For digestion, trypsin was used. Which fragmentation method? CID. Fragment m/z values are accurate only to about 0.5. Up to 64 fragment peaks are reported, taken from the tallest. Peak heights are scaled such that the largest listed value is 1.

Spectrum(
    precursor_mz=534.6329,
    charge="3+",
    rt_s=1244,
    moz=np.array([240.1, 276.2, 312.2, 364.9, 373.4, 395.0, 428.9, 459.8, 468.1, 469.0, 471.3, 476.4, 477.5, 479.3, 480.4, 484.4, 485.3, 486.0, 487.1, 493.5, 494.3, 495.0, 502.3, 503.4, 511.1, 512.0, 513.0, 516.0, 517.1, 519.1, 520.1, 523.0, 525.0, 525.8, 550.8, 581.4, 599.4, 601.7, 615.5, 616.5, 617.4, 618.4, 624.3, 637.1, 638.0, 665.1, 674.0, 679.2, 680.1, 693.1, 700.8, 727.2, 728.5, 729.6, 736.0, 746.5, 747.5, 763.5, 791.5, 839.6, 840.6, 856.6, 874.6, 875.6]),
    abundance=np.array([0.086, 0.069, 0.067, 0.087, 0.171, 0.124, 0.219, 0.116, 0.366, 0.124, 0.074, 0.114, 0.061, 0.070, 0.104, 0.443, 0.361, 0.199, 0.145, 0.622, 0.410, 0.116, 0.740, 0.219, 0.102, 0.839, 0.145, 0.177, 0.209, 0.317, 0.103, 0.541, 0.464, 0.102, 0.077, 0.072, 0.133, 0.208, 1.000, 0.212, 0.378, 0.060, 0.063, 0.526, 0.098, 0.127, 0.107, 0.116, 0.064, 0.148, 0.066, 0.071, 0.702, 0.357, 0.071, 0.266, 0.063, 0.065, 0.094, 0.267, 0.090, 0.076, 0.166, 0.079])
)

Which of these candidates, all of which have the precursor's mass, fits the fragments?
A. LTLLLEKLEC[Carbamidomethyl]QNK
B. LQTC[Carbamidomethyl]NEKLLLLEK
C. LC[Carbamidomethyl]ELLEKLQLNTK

B, that is, LQTC[Carbamidomethyl]NEKLLLLEK.

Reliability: 99%
Interpreted peaks: y2 (276.2), y6++ or b6-H2O++ (364.9), y7++ or b7-H2O++ (428.9), y8++ (493.5), y4 (502.3), y5 (615.5), y5 iso1 (616.5), b5 (617.4), b5 iso1 (618.4), y6 or b12++ (728.5), y12-H2O++ (736.0), b6 (746.5), b6 iso1 (747.5), y7 (856.6), b7 (874.6), b7 iso1 (875.6)